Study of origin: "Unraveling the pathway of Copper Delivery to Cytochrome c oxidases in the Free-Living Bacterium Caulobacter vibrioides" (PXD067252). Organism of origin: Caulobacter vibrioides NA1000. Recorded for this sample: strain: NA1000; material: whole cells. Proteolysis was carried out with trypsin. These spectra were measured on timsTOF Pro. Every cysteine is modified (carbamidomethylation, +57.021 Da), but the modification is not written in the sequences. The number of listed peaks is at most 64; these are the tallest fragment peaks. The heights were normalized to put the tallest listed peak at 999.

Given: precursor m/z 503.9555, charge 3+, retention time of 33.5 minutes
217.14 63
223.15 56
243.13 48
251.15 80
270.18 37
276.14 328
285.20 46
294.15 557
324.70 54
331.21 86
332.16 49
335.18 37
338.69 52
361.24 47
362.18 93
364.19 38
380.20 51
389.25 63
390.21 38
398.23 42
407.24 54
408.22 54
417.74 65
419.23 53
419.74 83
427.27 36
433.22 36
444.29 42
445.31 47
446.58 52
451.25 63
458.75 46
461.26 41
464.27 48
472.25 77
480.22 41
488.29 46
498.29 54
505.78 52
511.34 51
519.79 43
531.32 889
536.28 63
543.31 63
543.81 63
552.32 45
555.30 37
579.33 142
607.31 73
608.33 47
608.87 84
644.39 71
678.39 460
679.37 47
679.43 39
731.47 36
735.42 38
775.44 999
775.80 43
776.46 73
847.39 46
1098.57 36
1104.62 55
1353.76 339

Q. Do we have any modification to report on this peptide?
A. No modifications to list.

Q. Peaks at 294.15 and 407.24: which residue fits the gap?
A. Taking the difference yields 113.09, in agreement with leucine or isoleucine (L/I), residue mass 113.08.

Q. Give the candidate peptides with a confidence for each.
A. GVHIEAKPFSIGVR, high

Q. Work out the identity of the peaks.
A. 223.15 [internal HI-CO], 251.15 [internal HI], 270.18 [internal IGV], 276.14 [b3-H2O], 294.15 [b3], 331.21 [y3], 332.16 [internal PFS], 407.24 [b4], 408.22 [b8-NH3++], 427.27 [y4-NH3], 444.29 [y4], 531.32 [y5], 536.28 [b5], 543.31 [y10-H2O++], 543.81 [y10-NH3++], 552.32 [y10++], 579.33 [a6], 607.31 [b6], 608.87 [y11++], 678.39 [y6], 735.42 [b7], 775.44 [y7], 1353.76 [y12]

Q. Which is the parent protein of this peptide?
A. FAD-dependent dehydrogenase (CCNA_01490, A0A0H3C7H0), residues 283 to 296.

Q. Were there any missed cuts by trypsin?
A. Zero.

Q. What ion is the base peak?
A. m/z 775.44 is due to y7, that is, the last 7 residues (PFSIGVR), charge 1+.